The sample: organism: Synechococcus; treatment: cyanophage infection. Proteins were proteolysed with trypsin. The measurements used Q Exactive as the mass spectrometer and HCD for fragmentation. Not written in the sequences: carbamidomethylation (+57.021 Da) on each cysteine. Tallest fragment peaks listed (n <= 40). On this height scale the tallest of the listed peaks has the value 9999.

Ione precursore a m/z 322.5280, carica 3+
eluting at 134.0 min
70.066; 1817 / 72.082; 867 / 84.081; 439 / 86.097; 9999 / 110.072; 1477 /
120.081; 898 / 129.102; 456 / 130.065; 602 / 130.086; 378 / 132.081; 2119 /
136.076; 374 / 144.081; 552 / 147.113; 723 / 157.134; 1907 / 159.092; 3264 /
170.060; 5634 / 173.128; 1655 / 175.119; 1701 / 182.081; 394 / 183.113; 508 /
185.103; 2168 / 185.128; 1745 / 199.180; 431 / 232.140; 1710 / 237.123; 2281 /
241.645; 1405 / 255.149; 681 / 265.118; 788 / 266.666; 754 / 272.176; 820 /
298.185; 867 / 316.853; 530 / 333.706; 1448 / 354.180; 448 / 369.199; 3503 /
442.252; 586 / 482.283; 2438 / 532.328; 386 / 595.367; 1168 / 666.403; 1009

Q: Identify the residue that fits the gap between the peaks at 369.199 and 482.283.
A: Gap 113.084: leucine or isoleucine (L/I), residue mass 113.084.

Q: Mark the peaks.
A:
mz,ion
175.119,y1+
232.140,y2+
369.199,y3+
185.103,y3++
482.283,y4+
241.645,y4++
595.367,y5+
298.185,y5++
666.403,y6+
333.706,y6++
272.176,a2+
316.853,parent-NH3+++
157.134,int(IA-CO)
185.128,int(IA)
86.097,immonium L/I
110.072,immonium H
159.092,immonium W

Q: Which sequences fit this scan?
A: WIALLHGR
Estimated confidence: firm

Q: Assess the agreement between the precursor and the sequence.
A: With a calculated m/z of 322.5275, the error comes to +1.6 ppm.

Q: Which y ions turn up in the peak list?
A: y1, y2, y3, y4, y5 and y6.

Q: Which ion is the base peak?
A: The peak at m/z 86.097 comes from immonium L/I, that is, the immonium ion of leucine or isoleucine.